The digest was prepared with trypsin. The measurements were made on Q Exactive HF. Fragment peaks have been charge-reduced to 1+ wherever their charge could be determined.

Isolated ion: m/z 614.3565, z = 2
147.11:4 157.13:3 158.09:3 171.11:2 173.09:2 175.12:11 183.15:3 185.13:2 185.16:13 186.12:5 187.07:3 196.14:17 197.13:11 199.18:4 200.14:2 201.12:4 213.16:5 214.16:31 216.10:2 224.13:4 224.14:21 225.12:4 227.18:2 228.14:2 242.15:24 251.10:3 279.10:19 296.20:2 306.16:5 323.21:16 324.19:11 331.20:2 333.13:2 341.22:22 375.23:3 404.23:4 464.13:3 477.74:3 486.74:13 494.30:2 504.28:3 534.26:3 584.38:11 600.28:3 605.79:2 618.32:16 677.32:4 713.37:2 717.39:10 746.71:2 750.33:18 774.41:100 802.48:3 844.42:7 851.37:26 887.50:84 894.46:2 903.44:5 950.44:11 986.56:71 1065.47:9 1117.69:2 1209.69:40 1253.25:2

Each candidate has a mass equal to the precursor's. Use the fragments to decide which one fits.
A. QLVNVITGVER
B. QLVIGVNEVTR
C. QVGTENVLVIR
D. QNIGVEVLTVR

B fits best.

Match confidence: 0.99
Fragment ions: y1-17 = 158.09 | internal IG = 171.11 | y1 = 175.12 | internal LV-28 = 185.16 | internal VT = 201.12 | internal LV = 213.16 | a2 = 214.16 | b2-18 = 224.14 | b2-17 = 225.12 | b2 = 242.15 | b3-18 = 323.21 | b3-17 = 324.19 | b3 = 341.22 | y3 = 375.23 | b5-17 = 494.30 | y4 = 504.28 | y5 = 618.32 | y6 = 717.39 | y7 = 774.41 | y8 = 887.50 | y9 = 986.56